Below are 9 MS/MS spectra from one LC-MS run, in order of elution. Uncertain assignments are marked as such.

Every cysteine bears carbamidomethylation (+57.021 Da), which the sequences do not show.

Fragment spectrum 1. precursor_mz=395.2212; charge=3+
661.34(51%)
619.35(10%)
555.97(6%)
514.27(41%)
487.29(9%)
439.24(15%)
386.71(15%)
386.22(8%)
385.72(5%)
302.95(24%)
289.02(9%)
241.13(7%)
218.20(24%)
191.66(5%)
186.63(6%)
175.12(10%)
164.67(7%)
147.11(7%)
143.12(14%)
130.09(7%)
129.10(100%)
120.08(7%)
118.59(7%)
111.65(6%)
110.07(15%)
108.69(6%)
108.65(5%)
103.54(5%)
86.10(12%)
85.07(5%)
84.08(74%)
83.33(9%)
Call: none found

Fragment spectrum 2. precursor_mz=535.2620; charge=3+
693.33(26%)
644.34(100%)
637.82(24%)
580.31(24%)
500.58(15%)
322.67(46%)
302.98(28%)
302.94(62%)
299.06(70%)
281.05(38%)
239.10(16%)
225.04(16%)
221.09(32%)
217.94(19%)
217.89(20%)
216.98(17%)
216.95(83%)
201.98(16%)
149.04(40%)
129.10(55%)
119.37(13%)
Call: none found

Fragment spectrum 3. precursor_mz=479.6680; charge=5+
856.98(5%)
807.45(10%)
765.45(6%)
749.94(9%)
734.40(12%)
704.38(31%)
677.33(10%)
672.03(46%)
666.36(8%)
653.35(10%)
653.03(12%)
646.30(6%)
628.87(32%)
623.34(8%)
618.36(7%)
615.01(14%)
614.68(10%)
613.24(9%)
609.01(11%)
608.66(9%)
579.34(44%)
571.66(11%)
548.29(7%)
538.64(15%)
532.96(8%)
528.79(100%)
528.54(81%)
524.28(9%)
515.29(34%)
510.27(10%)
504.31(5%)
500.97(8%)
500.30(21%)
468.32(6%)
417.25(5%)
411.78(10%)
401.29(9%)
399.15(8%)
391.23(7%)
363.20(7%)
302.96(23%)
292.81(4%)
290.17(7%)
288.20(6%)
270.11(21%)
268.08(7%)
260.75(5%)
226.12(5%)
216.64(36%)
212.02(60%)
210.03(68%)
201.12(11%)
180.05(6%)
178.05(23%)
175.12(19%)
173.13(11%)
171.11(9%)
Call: LGLPGDEVDNKVKGAAGRTDLLR 99%
Explained intensity: 37%
Cleavages seen: 14 of 22
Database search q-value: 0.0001
Protein: DNA-dependent protein kinase catalytic subunit (PRKDC, P78527)
Labelled peaks: {"171.11": "b2", "175.12": "y1", "270.11": "int. PGD", "288.20": "y2", "399.15": "int. PGDE", "401.29": "y3", "500.30": "y14³⁺", "515.29": "y10²⁺", "538.64": "y15³⁺", "571.66": "y16³⁺", "579.34": "y11²⁺", "613.24": "int. PGDEVD", "614.68": "y17³⁺", "615.01": "y17³⁺ iso1", "628.87": "y12²⁺", "653.03": "y18³⁺", "672.03": "y19³⁺", "704.38": "y20³⁺", "749.94": "y14²⁺", "807.45": "y15²⁺"}

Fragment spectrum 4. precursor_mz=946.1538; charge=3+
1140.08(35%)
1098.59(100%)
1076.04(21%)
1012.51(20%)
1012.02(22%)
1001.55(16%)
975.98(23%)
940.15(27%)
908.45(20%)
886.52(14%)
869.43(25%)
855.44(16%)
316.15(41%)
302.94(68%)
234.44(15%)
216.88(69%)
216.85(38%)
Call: unknown

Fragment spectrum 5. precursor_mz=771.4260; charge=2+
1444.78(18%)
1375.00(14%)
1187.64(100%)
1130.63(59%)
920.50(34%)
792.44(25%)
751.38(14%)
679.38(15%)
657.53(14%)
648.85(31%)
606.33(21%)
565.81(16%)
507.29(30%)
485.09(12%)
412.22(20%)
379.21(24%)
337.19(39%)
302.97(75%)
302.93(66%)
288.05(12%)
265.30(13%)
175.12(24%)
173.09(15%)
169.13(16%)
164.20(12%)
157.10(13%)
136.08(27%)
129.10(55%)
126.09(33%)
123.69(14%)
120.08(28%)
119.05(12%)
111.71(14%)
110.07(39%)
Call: (ac)-PSKGPLQSVQVFGR 60%; else PSK(ac)GPLQSVQVFGR 40%
Positional isomers that this scan does not fully resolve.
Protein: Small ribosomal subunit protein uS9 (RPS16, P62249)
Labelled peaks, assuming the first: {"120.08": "imm(F)", "175.12": "y1", "337.19": "b3-H2O", "379.21": "y3", "412.22": "b4", "565.81": "y10²⁺", "606.33": "y5", "792.44": "y7", "920.50": "y8", "1130.63": "y10", "1187.64": "y11"}

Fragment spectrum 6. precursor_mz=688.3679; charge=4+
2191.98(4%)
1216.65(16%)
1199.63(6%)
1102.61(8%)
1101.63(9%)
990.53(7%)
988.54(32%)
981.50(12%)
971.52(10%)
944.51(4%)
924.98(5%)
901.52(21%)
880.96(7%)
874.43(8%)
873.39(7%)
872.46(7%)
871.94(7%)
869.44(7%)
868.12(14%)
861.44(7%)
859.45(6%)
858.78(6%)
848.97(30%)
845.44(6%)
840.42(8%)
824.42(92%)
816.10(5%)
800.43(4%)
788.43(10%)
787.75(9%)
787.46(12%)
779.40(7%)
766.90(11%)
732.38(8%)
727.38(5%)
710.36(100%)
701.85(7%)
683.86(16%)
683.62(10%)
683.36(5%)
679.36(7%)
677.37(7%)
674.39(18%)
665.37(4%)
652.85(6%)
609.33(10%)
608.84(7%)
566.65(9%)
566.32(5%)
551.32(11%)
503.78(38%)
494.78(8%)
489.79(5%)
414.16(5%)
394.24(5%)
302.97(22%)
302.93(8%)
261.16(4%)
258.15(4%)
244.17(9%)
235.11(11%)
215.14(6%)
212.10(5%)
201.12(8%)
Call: unknown

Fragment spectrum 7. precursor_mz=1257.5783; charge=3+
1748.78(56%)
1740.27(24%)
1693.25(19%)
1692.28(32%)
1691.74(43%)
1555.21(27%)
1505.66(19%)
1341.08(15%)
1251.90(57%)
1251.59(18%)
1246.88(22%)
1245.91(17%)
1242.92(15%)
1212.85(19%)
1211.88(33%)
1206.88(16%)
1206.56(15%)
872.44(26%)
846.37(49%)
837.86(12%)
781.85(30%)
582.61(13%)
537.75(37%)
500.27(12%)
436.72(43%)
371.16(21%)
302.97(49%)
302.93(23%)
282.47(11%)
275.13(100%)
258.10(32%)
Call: HHNSSVVTETISETTEVLDEPFEDSDSERPMPR 90%
Explained intensity: 63%
Cleavages seen: 8 of 32
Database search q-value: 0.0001
Protein: Histone acetyltransferase KAT6A (KAT6A, Q92794)
Labelled peaks: {"275.13": "b2", "371.16": "b3-H2O", "436.72": "y7²⁺", "500.27": "y4", "537.75": "y9²⁺", "781.85": "y13²⁺", "837.86": "y14-NH3²⁺", "846.37": "y14²⁺", "872.44": "y7", "1251.59": "prec-H2O³⁺", "1251.90": "prec-NH3³⁺", "1505.66": "y26²⁺", "1555.21": "y27²⁺", "1691.74": "y14", "1740.27": "y31-NH3²⁺", "1748.78": "y31²⁺"}

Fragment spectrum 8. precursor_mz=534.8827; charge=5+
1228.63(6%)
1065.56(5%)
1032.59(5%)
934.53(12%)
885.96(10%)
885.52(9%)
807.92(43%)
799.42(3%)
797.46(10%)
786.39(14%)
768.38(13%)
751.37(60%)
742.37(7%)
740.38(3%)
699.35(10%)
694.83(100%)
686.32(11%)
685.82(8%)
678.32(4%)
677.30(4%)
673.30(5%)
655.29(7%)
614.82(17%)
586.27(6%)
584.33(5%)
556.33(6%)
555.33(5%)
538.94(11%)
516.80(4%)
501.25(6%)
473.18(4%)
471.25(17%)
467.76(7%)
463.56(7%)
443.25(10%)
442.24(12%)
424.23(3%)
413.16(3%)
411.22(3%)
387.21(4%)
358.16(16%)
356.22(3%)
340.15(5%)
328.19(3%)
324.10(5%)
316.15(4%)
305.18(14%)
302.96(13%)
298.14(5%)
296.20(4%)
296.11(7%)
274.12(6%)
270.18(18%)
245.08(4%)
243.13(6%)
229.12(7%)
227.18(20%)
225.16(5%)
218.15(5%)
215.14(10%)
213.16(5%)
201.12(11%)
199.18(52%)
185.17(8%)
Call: unassigned

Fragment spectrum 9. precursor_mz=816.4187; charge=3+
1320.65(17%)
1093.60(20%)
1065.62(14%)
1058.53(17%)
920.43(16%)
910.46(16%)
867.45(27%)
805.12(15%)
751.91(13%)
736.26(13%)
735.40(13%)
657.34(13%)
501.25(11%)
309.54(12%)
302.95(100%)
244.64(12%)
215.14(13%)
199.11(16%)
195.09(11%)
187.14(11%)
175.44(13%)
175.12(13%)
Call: no peptide assigned

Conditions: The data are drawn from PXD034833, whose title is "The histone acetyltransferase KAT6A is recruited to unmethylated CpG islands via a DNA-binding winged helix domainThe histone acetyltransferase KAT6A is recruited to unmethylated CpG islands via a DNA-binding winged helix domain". This sample is of Homo sapiens origin. Sample details: strain: HEK293; material: cells; extract: FLAG immunoprecipitation. The digestion used trypsin. Instrument: Q Exactive HF (fragmentation by HCD).